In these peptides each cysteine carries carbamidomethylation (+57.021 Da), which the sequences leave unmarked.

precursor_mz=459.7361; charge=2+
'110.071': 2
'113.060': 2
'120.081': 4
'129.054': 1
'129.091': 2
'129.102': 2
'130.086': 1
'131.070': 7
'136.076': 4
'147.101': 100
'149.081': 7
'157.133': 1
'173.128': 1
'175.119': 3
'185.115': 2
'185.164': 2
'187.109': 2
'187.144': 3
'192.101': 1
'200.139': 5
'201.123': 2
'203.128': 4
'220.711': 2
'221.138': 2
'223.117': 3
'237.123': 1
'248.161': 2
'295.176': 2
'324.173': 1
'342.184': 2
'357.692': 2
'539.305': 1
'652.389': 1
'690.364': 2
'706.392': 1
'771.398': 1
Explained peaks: 175.119 -> y1 +R, 357.692 -> y6^2, 771.398 -> y7 +G, 120.081 -> imm F
Suggested sequence: FGPEEAIR
Assignment confidence: strong, 90%
PTMs: none; Monoisotopic mass: 917.4607 Da; Intensity explained: 5%; Bonds covered: 3 of 7; Precursor neutral mass: 917.458 Da; Order not fixed by the main ion series: P3-I7

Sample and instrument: The sample originates from Arabidopsis thaliana. Sample conditions: material: anthers; time: flower stage 12-15; genotype: QQS overexpression (35S:QQS-GFP); extract: anti-GFP immunoprecipitation. Protease used: trypsin. Spectra were recorded on LTQ using HCD fragmentation.